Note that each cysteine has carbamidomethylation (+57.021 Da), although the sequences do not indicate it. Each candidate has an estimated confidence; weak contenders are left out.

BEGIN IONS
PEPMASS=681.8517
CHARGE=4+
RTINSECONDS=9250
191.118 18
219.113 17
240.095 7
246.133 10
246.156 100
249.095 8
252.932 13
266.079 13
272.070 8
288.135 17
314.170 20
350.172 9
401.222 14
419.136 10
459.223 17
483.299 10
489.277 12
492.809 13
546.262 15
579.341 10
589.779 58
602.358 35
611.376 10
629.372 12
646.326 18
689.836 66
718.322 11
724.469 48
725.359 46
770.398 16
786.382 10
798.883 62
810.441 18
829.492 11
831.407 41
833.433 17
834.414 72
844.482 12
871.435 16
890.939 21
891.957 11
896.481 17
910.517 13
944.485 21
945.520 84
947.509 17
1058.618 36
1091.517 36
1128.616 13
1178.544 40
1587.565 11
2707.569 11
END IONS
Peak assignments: {"internal AF-CO": 191.12, "internal AF": 219.11, "y2": 246.16, "b3": 314.17, "y4": 489.28, "y10 2+": 546.26, "y11 2+": 589.78, "y12 2+": 646.33, "y13 2+": 689.84, "b6": 718.32, "y14 2+": 725.36, "y7": 770.40, "y15 2+": 798.88, "b7": 831.41, "y16 2+": 834.41, "y8": 871.44, "y17 2+": 890.94, "b8": 944.49, "y18 2+": 947.51, "y10": 1091.52, "b10": 1128.62, "y11": 1178.54}
Leading candidate: IAEIMCLLIAFASLSGYTGSHKDAR (prob. 99%)
Modified residues: only the fixed ones
Chemical formula: C120H194N32O36S2
Calculated monoisotopic mass: 2723.3775 Da
Mass error: +0.1 ppm
Bonds covered: 15 of 24
Source protein: MARVEL domain-containing protein (NEMVEDRAFT_v1g240137, A7RRC8)
Measured neutral mass: 2723.378 Da
Stretches of unproven order: I1-E3, I4-C6, G16-Y17, G19-H21, K22-D23, A24-R25

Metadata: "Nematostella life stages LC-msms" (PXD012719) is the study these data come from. The sample was prepared from Nematostella vectensis. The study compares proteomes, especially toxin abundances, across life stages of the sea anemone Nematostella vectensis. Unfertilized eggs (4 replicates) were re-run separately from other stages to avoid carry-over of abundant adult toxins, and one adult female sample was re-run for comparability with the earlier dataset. Digested with trypsin. Tandem mass spectra were obtained on Q Exactive by means of HCD fragmentation.